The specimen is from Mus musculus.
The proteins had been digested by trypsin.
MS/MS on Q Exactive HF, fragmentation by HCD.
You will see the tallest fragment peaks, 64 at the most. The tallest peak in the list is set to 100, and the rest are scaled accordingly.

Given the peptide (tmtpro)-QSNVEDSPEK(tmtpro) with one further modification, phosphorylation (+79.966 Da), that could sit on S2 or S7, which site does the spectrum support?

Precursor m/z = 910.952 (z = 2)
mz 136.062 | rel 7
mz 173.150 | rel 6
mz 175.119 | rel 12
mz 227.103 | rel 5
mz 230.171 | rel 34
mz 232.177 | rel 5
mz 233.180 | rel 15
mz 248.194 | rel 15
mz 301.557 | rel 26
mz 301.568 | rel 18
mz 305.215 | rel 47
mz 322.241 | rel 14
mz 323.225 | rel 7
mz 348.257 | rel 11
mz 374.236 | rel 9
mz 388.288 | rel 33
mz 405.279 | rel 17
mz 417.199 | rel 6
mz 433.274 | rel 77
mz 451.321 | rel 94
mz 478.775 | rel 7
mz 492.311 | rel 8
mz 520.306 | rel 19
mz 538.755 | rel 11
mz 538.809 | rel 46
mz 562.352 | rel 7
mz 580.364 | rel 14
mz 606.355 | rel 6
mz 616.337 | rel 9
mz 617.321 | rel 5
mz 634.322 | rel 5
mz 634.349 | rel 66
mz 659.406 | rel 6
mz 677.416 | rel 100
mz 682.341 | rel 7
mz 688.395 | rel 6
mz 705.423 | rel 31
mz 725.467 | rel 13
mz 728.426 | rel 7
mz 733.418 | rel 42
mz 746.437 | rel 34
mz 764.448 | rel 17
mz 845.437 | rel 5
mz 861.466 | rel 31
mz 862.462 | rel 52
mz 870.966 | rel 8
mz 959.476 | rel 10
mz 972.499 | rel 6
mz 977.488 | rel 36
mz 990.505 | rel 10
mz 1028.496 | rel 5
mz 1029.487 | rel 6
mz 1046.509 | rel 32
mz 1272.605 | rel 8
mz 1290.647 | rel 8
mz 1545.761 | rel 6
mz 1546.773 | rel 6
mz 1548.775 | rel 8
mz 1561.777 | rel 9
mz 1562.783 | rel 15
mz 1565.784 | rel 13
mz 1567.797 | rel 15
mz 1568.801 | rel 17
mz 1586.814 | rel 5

With the modification on S7 there is a fit to b(3) at 634.349, b(4) at 733.418 and b(6) at 977.488; with it on S2 there is not. S7 bears the modification, and the peptide is (tmtpro)-QSNVEDS(ph)PEK(tmtpro).

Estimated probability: 99%
Peak labels: 227.10 int PE; 305.22 intact tag; 405.28 a(1); 433.27 b(1); 451.32 y(1); 492.31 a(2); 520.31 b(2); 562.35 y(2)-H2O; 580.36 y(2); 606.36 a(3); 616.34 b(3)-H2O; 617.32 b(3)-NH3; 634.35 b(3); 659.41 y(3)-H2O; 677.42 y(3); 705.42 a(4); 733.42 b(4); 746.44 y(4)-H3PO4; 845.44 b(5)-NH3; 861.47 y(5)-H3PO4; 862.46 b(5); 959.48 b(6)-H2O; 977.49 b(6); 990.51 y(6)-H3PO4; 1046.51 b(7)-H3PO4; 1272.61 b(9)-H3PO4; 1290.65 y(9)-H3PO4